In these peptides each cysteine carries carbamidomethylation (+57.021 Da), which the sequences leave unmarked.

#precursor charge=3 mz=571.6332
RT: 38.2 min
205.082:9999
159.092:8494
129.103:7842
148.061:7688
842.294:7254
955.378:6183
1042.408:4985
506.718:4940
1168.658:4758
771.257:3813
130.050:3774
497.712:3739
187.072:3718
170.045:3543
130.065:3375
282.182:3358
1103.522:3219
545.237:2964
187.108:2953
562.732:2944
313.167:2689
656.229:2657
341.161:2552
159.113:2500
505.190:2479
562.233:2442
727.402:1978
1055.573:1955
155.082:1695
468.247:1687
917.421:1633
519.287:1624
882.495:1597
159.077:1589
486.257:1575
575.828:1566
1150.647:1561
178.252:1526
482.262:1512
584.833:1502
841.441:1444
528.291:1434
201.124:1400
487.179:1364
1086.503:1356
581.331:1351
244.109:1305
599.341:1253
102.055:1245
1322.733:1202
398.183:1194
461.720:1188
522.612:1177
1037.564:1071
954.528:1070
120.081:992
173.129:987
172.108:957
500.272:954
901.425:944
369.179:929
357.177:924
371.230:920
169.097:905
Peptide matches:
1. ASKPKDVDLTLPGWGE 0.99
Calculated mass: 1711.8781 Da
Error: -0.2 ppm
Backbone bonds with an ion: 8 of 15
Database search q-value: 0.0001
Precursor neutral mass: 1711.878 Da
Assignments: 148.061 (y1), 205.082 (y2), 545.237 (y5), 159.077 (b2), 841.441 (b8), 954.528 (b9), 1055.573 (b10), 528.291 (b10++), 1168.658 (b11), 584.833 (b11++), 1322.733 (b13), 130.050 (y1-H2O), 187.072 (y2-H2O), 1037.564 (b10-H2O), 519.287 (b10-H2O++), 1150.647 (b11-H2O), 575.828 (b11-H2O++), 341.161 (int PGW), 398.183 (int PGWG), 102.055 (E immonium), 159.092 (W immonium)

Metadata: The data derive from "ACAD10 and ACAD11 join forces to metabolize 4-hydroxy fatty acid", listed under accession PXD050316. In terms of species, the sample is from Homo sapiens. Sample details: material: cell lysate affinity pull-down; extract: anti-HA pull-down. The peptides result from digestion with Glu-C. Spectra were acquired by HCD fragmentation; the instrument was Orbitrap Fusion Lumos.